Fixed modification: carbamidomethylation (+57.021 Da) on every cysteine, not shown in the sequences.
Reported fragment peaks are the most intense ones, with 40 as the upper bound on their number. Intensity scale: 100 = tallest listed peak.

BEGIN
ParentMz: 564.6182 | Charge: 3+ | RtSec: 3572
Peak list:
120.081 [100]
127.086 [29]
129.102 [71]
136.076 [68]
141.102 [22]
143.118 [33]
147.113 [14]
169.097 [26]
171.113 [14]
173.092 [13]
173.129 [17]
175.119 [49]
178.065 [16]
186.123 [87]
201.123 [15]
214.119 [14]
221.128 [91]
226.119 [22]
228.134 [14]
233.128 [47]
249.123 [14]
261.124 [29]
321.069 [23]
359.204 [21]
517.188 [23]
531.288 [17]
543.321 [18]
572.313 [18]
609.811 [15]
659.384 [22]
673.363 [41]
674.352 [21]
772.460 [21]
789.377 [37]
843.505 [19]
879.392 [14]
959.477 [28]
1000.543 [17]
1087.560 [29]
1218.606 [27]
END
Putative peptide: NVPYMDEAIKQVER
Est. probability: 99%
Mods: none; Calculated mass: 1690.8349 Da; Error: -1.2 ppm; Matched intensity: 30%; Protein: Cytochrome b-c1 complex subunit 7 (DPMN_072043, A0A9D3Z7V0)
Peak assignments: imm Y at 136.076 | y1 at 175.119 | a2 at 186.123 | b2 at 214.119 | y4 at 531.288 | y10++ at 609.811 | y5 at 659.384 | y6 at 772.460 | y7 at 843.505 | y9 at 1087.560 | y10 at 1218.606

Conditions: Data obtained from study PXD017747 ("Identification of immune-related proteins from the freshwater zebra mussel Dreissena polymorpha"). Species sampled: Dreissena polymorpha. enzyme=trypsin. The spectra were recorded on Q Exactive HF.